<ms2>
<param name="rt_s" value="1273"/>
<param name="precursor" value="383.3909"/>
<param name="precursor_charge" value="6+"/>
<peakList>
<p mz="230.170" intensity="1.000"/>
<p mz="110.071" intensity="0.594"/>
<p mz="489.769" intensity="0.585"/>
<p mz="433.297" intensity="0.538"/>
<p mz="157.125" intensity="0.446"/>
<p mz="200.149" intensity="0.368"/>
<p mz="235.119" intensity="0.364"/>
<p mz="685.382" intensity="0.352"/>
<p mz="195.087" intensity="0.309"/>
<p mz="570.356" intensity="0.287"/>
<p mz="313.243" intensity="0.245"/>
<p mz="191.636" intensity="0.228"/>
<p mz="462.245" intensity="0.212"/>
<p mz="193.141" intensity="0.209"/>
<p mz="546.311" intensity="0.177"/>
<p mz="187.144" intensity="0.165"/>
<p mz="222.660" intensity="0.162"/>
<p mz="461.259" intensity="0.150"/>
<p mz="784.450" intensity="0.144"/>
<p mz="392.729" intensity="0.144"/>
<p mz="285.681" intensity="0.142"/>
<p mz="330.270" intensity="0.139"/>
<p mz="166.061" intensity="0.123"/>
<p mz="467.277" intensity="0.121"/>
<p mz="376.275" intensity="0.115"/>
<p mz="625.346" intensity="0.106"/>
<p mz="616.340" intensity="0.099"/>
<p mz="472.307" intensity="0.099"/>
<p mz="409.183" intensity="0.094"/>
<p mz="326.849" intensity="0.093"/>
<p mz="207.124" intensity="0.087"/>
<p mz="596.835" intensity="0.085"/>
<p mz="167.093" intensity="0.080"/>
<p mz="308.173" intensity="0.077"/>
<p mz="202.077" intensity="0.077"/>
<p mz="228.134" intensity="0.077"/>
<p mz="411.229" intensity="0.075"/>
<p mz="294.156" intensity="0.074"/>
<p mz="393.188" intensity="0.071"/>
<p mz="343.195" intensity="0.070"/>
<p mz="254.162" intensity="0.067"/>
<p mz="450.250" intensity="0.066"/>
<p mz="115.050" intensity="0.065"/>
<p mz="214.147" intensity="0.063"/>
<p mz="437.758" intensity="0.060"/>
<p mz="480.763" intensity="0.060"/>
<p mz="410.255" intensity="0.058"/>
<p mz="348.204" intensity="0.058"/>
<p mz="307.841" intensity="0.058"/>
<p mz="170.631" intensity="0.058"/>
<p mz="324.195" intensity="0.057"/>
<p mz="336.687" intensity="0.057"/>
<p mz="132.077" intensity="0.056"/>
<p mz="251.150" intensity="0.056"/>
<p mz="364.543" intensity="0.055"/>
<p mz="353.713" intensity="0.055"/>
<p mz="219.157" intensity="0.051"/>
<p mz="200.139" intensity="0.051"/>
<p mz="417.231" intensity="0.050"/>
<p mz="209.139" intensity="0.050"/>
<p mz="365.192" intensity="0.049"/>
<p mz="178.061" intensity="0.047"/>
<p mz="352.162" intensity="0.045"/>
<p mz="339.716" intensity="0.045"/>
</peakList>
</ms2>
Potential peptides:
1. NK[TMT6plex]PHLNIGTIGHVDHGK[TMT6plex] - 99%
Calculated mass: 2294.3013 Da; Precursor error: +0.2 ppm; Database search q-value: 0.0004; Neutral mass: 2294.302 Da; Order not shown by the fragments: N1-K2, P3-H4
Matched peaks:
230.170,tag ion
110.071,imm H
489.769,y7(2+)
433.297,y2
235.119,int PH
685.382,y4
195.087,int GH
570.356,y3
462.245,int PHLN
546.311,y8(2+)
461.259,y6(2+)
784.450,y5
392.729,y5(2+)
285.681,y3(2+)
467.277,b6(2+)
376.275,y1
625.346,y10(2+)
616.340,y10-18(2+)
472.307,b2
409.183,int GHVD
326.849,y7(3+)
207.124,int PH-28
596.835,y9(2+)
167.093,int GH-28
308.173,int IGH
228.134,int LN
294.156,int GHV
343.195,y4(2+)
480.763,y7-18(2+)
410.255,b5(2+)
348.204,int PHL
307.841,y6(3+)
251.150,int HL
364.543,y8(3+)
353.713,b4(2+)
200.139,int LN-28
417.231,y10(3+)
365.192,int HLN
352.162,int HVD

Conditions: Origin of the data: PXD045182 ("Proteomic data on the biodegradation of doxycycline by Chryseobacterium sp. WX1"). Sample species: Chryseobacterium sp. P567. Recorded for this sample: strain: WX1; material: cells; time: 24 h; medium: doxycycline degradation medium. Peptides were produced with trypsin as the protease. The peptide ions were fragmented by HCD; the mass spectrometer was Orbitrap Exploris 480.